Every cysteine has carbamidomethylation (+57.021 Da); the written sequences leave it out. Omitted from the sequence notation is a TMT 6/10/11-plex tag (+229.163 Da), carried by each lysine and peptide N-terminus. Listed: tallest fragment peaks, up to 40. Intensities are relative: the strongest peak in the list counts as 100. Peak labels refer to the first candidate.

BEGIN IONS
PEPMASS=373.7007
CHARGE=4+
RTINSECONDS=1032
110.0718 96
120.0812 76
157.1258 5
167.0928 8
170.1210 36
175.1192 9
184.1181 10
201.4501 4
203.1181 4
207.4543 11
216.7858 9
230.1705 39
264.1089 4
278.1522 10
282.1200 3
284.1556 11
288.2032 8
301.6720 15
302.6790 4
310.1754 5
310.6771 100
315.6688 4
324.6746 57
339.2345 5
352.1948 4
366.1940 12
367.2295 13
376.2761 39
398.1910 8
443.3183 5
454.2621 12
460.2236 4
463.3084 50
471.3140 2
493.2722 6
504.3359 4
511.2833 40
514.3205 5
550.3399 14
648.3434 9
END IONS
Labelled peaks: 376.2761 = y1; 463.3084 = y2; 550.3399 = y3; 367.2295 = b1; 184.1181 = b1^2; 454.2621 = b2; 511.2833 = b3; 648.3434 = b4; 324.6746 = b4^2; 216.7858 = b4^3; 398.1910 = b5^2; 493.2722 = b3-18; 315.6688 = b4-18^2; 339.2345 = a1; 264.1089 = internal SGH-18; 282.1200 = internal SGH; 110.0718 = H immonium; 120.0812 = F immonium; 230.1705 = intact tag
Candidate peptides:
#1 HSGHM[+15.9949]FSSK - 0.99
Theoretical neutral mass: 1490.7706 Da; Mass error: +2.1 ppm; Explained intensity: 65%; Source protein: AMP deaminase 1 (Ampd1, Q3V1D3); Location: 516-524; Species: Mus musculus; Neutral mass: 1490.774 Da; Order taken from the database: none

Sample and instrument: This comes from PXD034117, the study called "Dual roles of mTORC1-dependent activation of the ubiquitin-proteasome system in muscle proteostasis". Sample from Mus musculus. The sample: material: skeletal muscle. Enzyme used for proteolysis: trypsin. Acquisition was done on Q Exactive HF.